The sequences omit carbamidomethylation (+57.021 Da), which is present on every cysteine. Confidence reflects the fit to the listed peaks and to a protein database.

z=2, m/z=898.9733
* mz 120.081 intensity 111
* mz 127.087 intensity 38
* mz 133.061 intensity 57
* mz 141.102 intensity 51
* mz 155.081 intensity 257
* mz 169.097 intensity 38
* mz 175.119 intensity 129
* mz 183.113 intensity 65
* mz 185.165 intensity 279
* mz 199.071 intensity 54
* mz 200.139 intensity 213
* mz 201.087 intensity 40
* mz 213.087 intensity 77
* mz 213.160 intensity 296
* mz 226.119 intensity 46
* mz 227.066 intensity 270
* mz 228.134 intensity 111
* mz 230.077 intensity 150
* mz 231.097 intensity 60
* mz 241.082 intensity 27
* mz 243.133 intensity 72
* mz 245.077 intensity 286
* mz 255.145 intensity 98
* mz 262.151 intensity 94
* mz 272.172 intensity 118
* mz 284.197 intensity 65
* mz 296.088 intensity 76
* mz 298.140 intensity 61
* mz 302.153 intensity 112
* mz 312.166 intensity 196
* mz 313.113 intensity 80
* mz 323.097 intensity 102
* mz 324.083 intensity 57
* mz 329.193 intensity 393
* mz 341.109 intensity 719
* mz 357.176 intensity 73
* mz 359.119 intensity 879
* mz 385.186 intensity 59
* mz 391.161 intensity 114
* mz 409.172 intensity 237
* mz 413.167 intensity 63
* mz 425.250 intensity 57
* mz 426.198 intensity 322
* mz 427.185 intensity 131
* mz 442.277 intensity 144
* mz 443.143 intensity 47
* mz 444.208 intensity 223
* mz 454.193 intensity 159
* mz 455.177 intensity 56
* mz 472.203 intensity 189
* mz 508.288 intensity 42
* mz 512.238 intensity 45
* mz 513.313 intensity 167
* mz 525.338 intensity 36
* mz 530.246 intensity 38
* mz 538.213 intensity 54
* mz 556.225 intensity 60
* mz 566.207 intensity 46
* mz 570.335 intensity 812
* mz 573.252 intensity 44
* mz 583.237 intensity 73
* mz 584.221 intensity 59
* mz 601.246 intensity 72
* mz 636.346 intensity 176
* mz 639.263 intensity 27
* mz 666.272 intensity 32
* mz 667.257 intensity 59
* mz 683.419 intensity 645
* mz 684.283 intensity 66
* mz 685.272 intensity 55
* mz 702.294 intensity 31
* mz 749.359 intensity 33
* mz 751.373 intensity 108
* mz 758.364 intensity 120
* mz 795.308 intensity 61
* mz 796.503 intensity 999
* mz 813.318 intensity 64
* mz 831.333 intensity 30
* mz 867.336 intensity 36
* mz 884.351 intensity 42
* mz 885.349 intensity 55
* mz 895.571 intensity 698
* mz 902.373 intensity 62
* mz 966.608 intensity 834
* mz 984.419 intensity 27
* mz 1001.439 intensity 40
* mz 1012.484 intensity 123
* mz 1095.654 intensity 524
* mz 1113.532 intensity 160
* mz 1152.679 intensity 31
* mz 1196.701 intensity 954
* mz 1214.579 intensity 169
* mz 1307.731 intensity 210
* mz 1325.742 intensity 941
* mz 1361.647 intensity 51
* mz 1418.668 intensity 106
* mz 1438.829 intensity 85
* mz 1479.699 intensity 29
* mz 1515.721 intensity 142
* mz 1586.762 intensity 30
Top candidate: EDNIETEAVIIGAIGPR (firm)
Mods: none
Calculated monoisotopic mass: 1795.9316 Da
Explained intensity: 77%
Backbone bonds with an ion: 15 of 16
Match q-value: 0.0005
Precursor neutral mass: 1795.932 Da
Order taken from the database: E1-D2
Identified fragments: 127.087 internal GP-CO, 155.081 internal GP, 175.119 y1, 185.165 internal VI-CO, 200.139 internal NI-CO, 201.087 internal EA, 213.087 internal ET-H2O, 213.160 internal VI, 227.066 b2-H2O, 228.134 internal NI, 230.077 internal DN, 231.097 internal ET, 243.133 internal IE, 245.077 b2, 255.145 y2-NH3, 272.172 y2, 284.197 internal AVI, 312.166 y3-NH3, 329.193 y3, 341.109 b3-H2O, 357.176 internal NIE, 359.119 b3, 425.250 y4-NH3, 442.277 y4, 444.208 a4, 454.193 b4-H2O, 455.177 b4-NH3, 472.203 b4, 513.313 y5, 570.335 y6, 573.252 a5, 583.237 b5-H2O, 584.221 b5-NH3, 601.246 b5, 683.419 y7, 684.283 b6-H2O, 685.272 b6-NH3, 702.294 b6, 796.503 y8, 813.318 b7-H2O, 831.333 b7, 885.349 b8-NH3, 895.571 y9, 902.373 b8, 966.608 y10, 984.419 b9-NH3, 1001.439 b9, 1095.654 y11, 1196.701 y12, 1307.731 y13-H2O, 1325.742 y13, 1438.829 y14

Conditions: Species in the dataset: Spodoptera frugiperda and Trichoplusia ni. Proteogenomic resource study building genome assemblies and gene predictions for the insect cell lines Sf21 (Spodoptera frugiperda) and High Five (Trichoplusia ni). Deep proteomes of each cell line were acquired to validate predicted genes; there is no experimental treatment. The sample: strain: Sf21; material: cells; extract: tryptic peptides, high pH reversed-phase prefractionated; method: MaxQuant Andromeda peak list, HCD FTMS. For digestion, trypsin was used. The peak lists were processed by MaxQuant, which moves fragments of known charge to their 1+ m/z.